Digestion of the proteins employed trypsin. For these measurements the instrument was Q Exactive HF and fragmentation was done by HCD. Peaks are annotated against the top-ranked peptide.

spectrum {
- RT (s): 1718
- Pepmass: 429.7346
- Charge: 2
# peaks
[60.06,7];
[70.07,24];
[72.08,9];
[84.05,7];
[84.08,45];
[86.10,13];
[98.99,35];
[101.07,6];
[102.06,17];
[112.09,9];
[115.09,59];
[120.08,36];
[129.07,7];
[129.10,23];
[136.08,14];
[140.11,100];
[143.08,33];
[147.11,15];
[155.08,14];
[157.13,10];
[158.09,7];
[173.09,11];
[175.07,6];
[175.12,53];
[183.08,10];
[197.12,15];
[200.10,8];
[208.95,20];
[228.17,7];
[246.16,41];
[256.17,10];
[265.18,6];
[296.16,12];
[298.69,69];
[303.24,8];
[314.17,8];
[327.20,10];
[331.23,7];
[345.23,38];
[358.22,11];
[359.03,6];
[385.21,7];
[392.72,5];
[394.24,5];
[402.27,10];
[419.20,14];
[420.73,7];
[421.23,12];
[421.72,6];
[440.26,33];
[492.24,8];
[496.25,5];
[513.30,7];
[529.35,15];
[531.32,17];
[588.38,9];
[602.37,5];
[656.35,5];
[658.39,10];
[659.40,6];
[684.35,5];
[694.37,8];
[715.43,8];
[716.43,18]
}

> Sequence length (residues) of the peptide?
Residue count: 7.

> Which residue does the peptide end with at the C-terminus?
Arginine, written R.

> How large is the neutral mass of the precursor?
It is 857.455 Da, since (m/z − 1.00728) × 2 gives that value.

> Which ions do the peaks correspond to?
| m/z | ion |
|---|---|
| 175.12 | y1 |
| 246.16 | y2 |
| 345.23 | y3 |
| 529.35 | y4 |
| 265.18 | y4^2 |
| 658.39 | y5 |
| 158.09 | y1-NH3 |
| 183.08 | b2-H2O |
| 496.25 | b4-H2O |
| 102.06 | a1 |
| 173.09 | a2 |
| 420.73 | p-H2O^2 |
| 421.23 | p-NH3^2 |
| 385.21 | int AEK[Propionyl] |
| 72.08 | imm. V |
| 84.05 | imm. E-H2O |
| 112.09 | imm. R-NH3 |

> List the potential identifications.
1) EAEK[Propionyl]VAR, probability 0.90

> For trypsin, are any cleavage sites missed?
None.